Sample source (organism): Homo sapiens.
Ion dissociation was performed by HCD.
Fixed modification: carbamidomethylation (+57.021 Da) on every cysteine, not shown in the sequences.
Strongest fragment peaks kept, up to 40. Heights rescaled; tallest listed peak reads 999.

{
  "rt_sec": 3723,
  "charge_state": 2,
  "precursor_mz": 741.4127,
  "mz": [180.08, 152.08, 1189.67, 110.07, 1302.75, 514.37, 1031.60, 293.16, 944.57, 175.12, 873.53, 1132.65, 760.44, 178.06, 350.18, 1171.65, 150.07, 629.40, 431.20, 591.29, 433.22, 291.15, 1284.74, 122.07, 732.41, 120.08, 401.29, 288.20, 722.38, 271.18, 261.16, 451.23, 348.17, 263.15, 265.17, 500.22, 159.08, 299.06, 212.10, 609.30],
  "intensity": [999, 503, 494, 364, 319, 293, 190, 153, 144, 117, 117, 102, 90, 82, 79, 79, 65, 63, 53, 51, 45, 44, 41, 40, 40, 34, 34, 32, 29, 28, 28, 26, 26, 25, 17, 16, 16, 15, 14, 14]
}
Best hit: (ac)-HIGTSALMDLLLR
Chance of being right: 0.70
Also possible: (ac)-HIGTSAIMDLLLR (prob. 0.25)
The sequence fits with Ile and with Leu.
Annotated peaks (top candidate):
110.07: imm H
152.08: a1
159.08: internal-GT
175.12: y1
180.08: b1
265.17: a2
271.18: y2-NH3
288.20: y2
293.16: b2
350.18: b3
401.29: y3
433.22: b4-H2O
451.23: b4
514.37: y4
591.29: b6-H2O
609.30: b6
629.40: y5
722.38: b7
732.41: parent-H2O 2+
760.44: y6
873.53: y7
944.57: y8
1031.60: y9
1132.65: y10
1171.65: y11-H2O
1189.67: y11
1284.74: y12-H2O
1302.75: y12